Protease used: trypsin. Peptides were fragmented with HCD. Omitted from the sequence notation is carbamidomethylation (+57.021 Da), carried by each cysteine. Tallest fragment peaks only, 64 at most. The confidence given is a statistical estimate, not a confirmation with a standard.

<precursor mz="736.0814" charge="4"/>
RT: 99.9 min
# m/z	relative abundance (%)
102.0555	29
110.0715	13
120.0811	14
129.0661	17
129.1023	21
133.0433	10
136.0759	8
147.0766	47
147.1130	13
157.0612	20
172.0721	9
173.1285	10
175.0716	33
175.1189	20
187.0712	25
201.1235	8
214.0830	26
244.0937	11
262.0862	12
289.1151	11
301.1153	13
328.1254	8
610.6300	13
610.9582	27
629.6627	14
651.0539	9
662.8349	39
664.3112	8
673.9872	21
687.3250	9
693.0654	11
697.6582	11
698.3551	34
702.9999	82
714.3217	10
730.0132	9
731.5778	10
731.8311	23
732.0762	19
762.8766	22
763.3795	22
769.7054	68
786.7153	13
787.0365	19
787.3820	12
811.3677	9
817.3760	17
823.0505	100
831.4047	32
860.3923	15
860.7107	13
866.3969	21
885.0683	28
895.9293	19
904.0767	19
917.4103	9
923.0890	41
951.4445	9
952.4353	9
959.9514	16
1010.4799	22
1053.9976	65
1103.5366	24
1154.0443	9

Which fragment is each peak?
y(1) +R (175.1189), y(11)^2+ (662.8349), y(12)^2+ +A (698.3551), y(13)^2+ +E (762.8766), y(14)^2+ +H (831.4047), y(15)^2+ +E (895.9293), y(16)^2+ +Q (959.9514), y(17)^2+ +T (1010.4799), y(17)^3+ (673.9872), y(18)^2+ +S (1053.9976), y(18)^3+ (702.9999), y(19)^2+ +V (1103.5366), y(20)^2+ +T (1154.0443), y(20)^3+ (769.7054), y(21)^3+ +C (823.0505), y(23)^3+ +GE (885.0683), y(24)^3+ +G (904.0767), y(25)^3+ +G (923.0890), y(26)^4+ +S (714.3217), b(2) +SS (175.0716), b(4) +GG (289.1151), y(16)-NH3^2+ (951.4445), b(2)-H2O (157.0612), b(3)-H2O (214.0830), b(5)-H2O (328.1254), a(2) (147.0766), p-H2O^4+ (731.5778), p-NH3^4+ (731.8311), GGG internal (172.0721), TV-CO internal (173.1285), GE internal (187.0712), TV internal (201.1235), GGE internal (244.0937), CT internal (262.0862), GGGE internal (301.1153), E immonium (102.0555), H immonium (110.0715), F immonium (120.0811), C(cam) immonium (133.0433), p-NH3^4+ isotope (732.0762), y(13)^2+ isotope (763.3795)

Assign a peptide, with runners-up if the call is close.
SSGGGECTVSTQEHEAPGTFRVEFSER, probability 0.99